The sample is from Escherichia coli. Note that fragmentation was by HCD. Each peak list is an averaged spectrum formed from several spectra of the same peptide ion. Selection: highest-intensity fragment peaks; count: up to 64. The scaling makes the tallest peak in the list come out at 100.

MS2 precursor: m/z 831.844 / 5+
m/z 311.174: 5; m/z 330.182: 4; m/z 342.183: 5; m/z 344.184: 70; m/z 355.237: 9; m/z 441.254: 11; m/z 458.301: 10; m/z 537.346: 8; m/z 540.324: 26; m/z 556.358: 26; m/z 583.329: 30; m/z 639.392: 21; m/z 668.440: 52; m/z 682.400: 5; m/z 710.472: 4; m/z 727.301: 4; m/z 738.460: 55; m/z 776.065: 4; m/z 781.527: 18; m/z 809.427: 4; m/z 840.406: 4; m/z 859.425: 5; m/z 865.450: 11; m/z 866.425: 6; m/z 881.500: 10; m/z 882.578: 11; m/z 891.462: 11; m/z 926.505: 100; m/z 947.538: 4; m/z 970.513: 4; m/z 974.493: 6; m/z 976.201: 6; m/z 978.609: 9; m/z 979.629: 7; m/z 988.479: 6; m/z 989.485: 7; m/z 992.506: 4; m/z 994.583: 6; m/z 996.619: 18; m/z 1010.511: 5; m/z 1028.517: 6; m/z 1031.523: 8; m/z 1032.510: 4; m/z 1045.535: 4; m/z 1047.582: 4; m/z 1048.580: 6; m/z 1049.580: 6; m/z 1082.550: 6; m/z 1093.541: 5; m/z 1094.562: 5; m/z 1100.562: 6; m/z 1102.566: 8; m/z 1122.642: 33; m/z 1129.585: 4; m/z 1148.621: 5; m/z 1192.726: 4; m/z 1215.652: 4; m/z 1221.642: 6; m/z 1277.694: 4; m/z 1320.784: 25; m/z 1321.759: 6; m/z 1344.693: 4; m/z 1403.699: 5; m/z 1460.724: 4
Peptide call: LQISFFEYALGAADDIANKIKQTTDEYINTILPPLTK
Assignment confidence: probable
Chemical formula: C191H300N44O59 | Monoisotopic mass: 4154.1827 Da | Matched intensity: 21% | Stretches of unproven order: L1-I3, S4-E7, A9-I28, L32-P33, P34-K37
Marked peaks:
668.440 y6
781.527 y7
996.619 y9
865.450 b7
882.578 y8
458.301 y4
355.237 b3
978.609 y9-H2O
537.346 y5-H2O
979.629 y9-H2O+i
1028.517 b8
1010.511 b8-H2O